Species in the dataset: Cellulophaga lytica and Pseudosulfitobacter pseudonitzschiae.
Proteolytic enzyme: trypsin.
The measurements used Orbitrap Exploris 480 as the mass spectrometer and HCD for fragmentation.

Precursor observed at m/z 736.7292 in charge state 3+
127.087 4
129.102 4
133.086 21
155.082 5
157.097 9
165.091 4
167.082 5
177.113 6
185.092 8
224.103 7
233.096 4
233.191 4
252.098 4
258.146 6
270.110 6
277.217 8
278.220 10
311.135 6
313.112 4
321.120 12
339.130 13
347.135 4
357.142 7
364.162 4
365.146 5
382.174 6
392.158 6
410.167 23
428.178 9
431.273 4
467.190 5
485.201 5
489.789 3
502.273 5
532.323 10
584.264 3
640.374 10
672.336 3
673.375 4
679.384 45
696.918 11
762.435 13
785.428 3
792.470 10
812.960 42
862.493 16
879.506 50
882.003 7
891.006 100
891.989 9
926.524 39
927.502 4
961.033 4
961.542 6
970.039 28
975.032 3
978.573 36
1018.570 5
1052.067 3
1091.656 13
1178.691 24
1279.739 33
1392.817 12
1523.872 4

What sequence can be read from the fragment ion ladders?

The neutral mass calculated from the precursor m/z 736.7292 and charge 3+ is 2207.166 Da.

y ions in order from the C-terminus, measured from water plus a proton (19.018):
y ion 431.273: +412.255 = a stretch that the mass alone does not identify
y ion 532.323: +101.050 = T
y ion 679.384: +147.061 = F
y ion 792.470: +113.086 = L/I
y ion 879.506: +87.036 = S
y ion 978.573: +99.067 = V
y ion 1091.656: +113.083 = L/I
y ion 1178.691: +87.035 = S
y ion 1279.739: +101.048 = T
y ion 1392.817: +113.078 = L/I
y ion 1523.872: +131.055 = M
Last y ion to MH+: 684.30 = a stretch that the mass alone does not identify

b ions in order from the N-terminus, measured from a proton (1.007):
b ion 270.110: +269.103 = a stretch that the mass alone does not identify
b ion 357.142: +87.032 = S
b ion 428.178: +71.036 = A
b ion 485.201: +57.023 = G
b ion 584.264: +99.063 = V

b 584.264 plus y 1523.872 differs from the neutral mass plus two protons by 101.04 = T

Putting the steps together: <gap 269.103>SAGVTMLTSLVSLFT<gap 412.255>. This is not a full sequence. Mass does not tell L from I, so L stands for either.

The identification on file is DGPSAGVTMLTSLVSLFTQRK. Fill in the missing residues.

Gap 269.103 -> DGP (269.101)
Gap 412.255 -> QRK (412.255)
The whole peptide comes to 2207.162 Da, against 2207.166 measured.

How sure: 99%
Ions assigned:
891.006: y16 2+
879.506: y7
679.384: y5
812.960: y14 2+
926.524: y17 2+
978.573: y8
1279.739: y11
970.039: y18 2+
1178.691: y10
410.167: b5-H2O
862.493: y15 2+
339.130: b4-H2O
762.435: y13 2+
1091.656: y9
1392.817: y12
696.918: y12 2+
532.323: y4
792.470: y6
640.374: y11 2+
428.178: b5
157.097: internal GV
185.092: internal PS
882.003: y16-H2O 2+
357.142: b4
270.110: b3
961.542: y8-NH3
258.146: internal GVT
467.190: b6-H2O
1018.570: y19 2+
485.201: b6
155.082: internal GP
167.082: internal PS-H2O
961.033: y18-H2O 2+
233.096: internal TM
252.098: b3-H2O
431.273: y3
127.087: internal GP-CO
129.102: y1-H2O
1523.872: y13
584.264: b7
489.789: y8 2+